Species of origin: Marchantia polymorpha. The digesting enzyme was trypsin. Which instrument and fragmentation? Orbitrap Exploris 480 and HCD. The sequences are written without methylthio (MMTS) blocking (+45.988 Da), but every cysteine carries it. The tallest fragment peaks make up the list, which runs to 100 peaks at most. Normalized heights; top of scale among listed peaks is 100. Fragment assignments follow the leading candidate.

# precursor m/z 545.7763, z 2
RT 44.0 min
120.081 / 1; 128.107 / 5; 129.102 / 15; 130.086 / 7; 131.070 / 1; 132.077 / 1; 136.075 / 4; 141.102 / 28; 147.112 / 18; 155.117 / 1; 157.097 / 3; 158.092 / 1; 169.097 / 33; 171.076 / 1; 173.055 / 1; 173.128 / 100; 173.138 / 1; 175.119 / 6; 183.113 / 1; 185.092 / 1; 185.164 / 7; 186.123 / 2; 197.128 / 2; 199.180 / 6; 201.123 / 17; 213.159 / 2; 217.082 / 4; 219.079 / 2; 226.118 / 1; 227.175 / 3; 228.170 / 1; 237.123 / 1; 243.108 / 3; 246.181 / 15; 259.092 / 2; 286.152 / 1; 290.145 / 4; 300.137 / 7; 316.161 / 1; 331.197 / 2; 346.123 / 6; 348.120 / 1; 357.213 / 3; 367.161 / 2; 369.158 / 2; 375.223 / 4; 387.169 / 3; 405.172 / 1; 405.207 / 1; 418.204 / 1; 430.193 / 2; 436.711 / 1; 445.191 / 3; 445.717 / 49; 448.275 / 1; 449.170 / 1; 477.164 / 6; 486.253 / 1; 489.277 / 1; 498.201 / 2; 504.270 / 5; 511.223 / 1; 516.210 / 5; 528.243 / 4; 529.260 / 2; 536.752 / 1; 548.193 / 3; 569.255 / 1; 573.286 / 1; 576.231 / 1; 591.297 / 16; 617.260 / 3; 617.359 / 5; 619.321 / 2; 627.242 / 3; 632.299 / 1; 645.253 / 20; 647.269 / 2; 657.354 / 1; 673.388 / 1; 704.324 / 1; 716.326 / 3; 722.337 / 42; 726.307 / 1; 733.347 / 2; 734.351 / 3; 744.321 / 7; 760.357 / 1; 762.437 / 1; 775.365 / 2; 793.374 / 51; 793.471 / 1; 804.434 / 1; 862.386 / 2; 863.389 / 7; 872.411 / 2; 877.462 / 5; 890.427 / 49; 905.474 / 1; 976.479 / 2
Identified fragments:
- 147.112: y1 +K
- 246.181: y2 +V
- 375.223: y3 +E
- 504.270: y4 +E
- 591.297: y5 +S
- 722.337: y6 +M
- 793.374: y7 +A
- 890.427: y8 +P
- 445.717: y8^2
- 201.123: b2 +TV
- 716.326: b7
- 129.102: y1-H2O
- 130.086: y1-NH3
- 228.170: y2-H2O
- 357.213: y3-H2O
- 486.253: y4-H2O
- 573.286: y5-H2O
- 704.324: y6-H2O
- 775.365: y7-H2O
- 872.411: y8-H2O
- 436.711: y8-H2O^2
- 183.113: b2-H2O
- 173.128: a2
- 141.102: internal PA-CO
- 169.097: internal PA
- 197.128: internal VP
- 217.082: internal SE
- 219.079: internal MS
- 259.092: internal EE
- 300.137: internal PAM
- 346.123: internal SEE
- 348.120: internal MSE
- 387.169: internal PAMS
- 445.191: internal SEEV
- 477.164: internal MSEE
- 516.210: internal PAMSE
- 645.253: internal PAMSEE
Hits: {"TVPAMSEEVK": "99%"}
PTMs: none | Chemical formula: C46H79N11O17S | Share of listed intensity explained: 79% | Backbone bonds with an ion: 8 of 9 | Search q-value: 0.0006 | From protein: S1 motif domain-containing protein (AXG93_3384s1210, A0A176WEU9) | Protein's organism: Marchantia polymorpha | Observed mass: 1089.538 Da